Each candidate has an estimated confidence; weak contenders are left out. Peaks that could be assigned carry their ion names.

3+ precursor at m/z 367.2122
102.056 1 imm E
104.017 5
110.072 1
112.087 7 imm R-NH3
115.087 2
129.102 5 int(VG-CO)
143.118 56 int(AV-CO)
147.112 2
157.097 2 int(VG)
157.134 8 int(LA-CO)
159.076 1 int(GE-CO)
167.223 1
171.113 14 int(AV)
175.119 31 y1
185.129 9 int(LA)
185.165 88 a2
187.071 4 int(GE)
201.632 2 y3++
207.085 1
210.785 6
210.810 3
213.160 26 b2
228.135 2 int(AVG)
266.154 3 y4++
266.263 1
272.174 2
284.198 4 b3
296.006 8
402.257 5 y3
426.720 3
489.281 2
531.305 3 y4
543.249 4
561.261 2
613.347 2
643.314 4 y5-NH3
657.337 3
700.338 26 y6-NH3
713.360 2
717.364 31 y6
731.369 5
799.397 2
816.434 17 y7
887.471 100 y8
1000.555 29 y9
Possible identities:
1. VLAVGEEARR | high, 99%
Modified residues: none; Calculated monoisotopic mass: 1098.6146 Da; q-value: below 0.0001; Taxon: Bacillus subtilis; Order not fixed by the main ion series: G5-E6, A8-R9

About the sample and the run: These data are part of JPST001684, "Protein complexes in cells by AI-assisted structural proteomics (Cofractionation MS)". The material is from Bacillus subtilis subsp. subtilis str. 168. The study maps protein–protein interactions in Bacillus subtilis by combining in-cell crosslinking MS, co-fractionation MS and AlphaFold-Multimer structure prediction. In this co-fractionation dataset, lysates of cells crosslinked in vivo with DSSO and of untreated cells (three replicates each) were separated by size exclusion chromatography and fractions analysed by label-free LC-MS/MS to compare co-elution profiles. The sample: strain: 168. The sample was digested using trypsin. The instrument in this experiment was Q Exactive.